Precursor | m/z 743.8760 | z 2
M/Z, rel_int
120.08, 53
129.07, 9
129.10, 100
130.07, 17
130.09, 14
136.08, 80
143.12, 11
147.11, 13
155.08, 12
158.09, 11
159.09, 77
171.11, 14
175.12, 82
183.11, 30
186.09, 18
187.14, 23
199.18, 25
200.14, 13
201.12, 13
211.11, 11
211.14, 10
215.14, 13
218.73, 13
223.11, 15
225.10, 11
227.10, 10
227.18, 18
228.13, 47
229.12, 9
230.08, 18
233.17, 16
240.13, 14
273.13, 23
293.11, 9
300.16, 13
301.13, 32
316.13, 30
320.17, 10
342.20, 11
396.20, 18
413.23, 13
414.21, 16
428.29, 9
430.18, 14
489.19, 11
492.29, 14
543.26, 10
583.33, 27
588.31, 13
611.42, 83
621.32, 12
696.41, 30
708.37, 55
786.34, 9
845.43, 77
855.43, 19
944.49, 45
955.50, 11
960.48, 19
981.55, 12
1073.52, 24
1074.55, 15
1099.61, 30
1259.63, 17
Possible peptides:
1) LNWEVHSEFGLR (confidence 99%)
Mods: none | Error: +0.7 ppm | Share of listed intensity explained: 35% | Backbone bonds with an ion: 7 of 11 | Taxon: Proteus mirabilis | Precursor neutral mass: 1485.737 Da
Ions assigned: immonium F at 120.08 | y1-NH3 at 158.09 | immonium W at 159.09 | y1 at 175.12 | a2 at 200.14 | b2-NH3 at 211.11 | b2 at 228.13 | b3-H2O at 396.20 | b3 at 414.21 | y4 at 492.29 | b4 at 543.26 | y6 at 708.37 | y7 at 845.43 | y8 at 944.49 | y10 at 1259.63

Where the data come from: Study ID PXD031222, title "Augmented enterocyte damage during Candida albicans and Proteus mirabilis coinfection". The study covers Candida albicans and Proteus mirabilis HI4320. Conditions of this sample: strain: HI4320; medium: KBM cell culture medium; treatment: none (unconditioned medium); time: 5 h. For digestion, trypsin was used. The mass spectrometer used for acquisition was Q Exactive HF.